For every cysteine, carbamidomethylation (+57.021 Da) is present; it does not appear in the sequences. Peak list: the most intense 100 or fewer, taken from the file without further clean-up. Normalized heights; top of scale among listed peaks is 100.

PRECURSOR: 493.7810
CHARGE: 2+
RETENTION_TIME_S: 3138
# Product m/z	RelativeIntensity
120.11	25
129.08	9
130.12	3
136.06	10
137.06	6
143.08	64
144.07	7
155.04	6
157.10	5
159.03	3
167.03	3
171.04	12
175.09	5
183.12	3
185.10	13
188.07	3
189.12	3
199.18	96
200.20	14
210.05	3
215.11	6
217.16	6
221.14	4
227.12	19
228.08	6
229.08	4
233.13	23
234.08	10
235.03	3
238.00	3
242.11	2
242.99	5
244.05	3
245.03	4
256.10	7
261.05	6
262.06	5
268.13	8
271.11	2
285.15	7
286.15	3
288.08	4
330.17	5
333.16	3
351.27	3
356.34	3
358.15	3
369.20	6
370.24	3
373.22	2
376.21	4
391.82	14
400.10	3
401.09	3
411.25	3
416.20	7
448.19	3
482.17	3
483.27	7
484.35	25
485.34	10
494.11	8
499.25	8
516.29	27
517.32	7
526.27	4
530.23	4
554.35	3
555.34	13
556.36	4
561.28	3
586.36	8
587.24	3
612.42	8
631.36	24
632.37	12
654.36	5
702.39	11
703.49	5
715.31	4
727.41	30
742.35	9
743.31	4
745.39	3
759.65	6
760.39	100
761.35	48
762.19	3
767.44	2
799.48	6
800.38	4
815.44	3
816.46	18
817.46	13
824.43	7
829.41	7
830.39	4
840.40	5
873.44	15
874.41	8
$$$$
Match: LIEDFLAR(+10) (confidence 99%)
Modifications: a heavy SILAC label on R8
Precursor error: +0.2 ppm
Share of listed intensity explained: 43%
Bond coverage: 7 of 7
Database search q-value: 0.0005
Fragment annotation: 120.11 (Imm-F), 185.10 (y1), 199.18 (a2), 227.12 (b2), 256.10 (y2), 369.20 (y3), 499.25 (y4-17), 516.29 (y4), 517.32 (y4 isotope), 631.36 (y5), 632.37 (y5 isotope), 742.35 (y6-18), 760.39 (y6), 761.35 (y6 isotope), 873.44 (y7), 874.41 (y7 isotope)

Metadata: Species of origin: Saccharomyces cerevisiae. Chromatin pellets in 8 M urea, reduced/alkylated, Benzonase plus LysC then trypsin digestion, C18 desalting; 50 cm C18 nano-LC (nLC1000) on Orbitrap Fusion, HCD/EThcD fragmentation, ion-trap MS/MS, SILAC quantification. Sample conditions: material: chromatin fraction. The digest was prepared with trypsin. Run on Orbitrap Fusion, fragmented with HCD. MS2 resolution: low (0.5 m/z tolerance).